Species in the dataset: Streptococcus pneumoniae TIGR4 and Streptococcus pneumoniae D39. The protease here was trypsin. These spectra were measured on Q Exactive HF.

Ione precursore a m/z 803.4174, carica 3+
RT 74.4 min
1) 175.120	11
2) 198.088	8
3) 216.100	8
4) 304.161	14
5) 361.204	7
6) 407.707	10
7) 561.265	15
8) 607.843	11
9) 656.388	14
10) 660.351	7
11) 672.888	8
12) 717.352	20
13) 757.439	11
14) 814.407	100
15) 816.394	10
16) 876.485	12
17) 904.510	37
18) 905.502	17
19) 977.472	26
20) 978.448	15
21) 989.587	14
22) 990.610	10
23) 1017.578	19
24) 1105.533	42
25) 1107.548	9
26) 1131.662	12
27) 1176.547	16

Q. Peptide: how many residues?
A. Length: 23 residues.

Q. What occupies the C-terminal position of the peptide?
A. R, that is, arginine.

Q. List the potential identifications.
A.
1. FGRPVVTFINTAGAYPGVGAEER, near certain

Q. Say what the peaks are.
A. y1 at 175.120, int(NT-H2O) at 198.088, int(NT) at 216.100, y2 at 304.161, b3 at 361.204, y8++ at 407.707, y5 at 561.265, b11-H2O++ at 607.843, b6 at 656.388, y7 at 717.352, b7 at 757.439, y8 at 814.407, b8 at 904.510, y9 at 977.472, b9 at 1017.578, y11 at 1105.533, y12 at 1176.547

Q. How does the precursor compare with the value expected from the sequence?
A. Error +0.8 ppm vs. calculated m/z 803.4168.